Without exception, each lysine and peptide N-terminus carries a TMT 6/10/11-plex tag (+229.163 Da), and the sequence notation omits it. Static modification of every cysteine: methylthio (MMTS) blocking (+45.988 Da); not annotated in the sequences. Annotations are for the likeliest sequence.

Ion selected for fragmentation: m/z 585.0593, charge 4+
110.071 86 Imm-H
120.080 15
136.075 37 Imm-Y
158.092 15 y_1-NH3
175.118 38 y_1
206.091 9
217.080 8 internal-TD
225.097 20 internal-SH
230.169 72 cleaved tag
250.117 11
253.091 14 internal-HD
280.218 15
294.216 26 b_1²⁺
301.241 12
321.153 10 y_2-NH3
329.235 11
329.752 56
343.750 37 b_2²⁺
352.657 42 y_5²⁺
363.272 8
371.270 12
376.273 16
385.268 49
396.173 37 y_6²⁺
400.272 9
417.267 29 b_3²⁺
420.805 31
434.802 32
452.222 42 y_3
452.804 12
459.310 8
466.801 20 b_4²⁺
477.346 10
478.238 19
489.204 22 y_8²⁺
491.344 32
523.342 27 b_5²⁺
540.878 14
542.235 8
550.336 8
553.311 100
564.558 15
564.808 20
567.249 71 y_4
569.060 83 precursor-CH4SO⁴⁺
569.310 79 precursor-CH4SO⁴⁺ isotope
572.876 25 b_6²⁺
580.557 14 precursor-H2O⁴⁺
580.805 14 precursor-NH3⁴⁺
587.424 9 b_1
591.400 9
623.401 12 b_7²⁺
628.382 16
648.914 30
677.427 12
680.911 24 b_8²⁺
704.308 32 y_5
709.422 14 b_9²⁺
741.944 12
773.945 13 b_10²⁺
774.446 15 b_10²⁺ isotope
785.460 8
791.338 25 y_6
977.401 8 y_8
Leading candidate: KVM(ox)VIVTDGESHDNYR (secure, 99%)
Formula: C95[13C]8H167N25[15N]2O32S; Precursor mass error: -5.1 ppm; Explained intensity: 62%; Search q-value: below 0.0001; Measured neutral mass: 2336.208 Da

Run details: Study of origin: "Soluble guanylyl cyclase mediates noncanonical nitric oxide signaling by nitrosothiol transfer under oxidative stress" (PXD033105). Species in the dataset: Mus musculus and Rattus norvegicus. The sample was digested using trypsin. The instrument used was Q Exactive HF.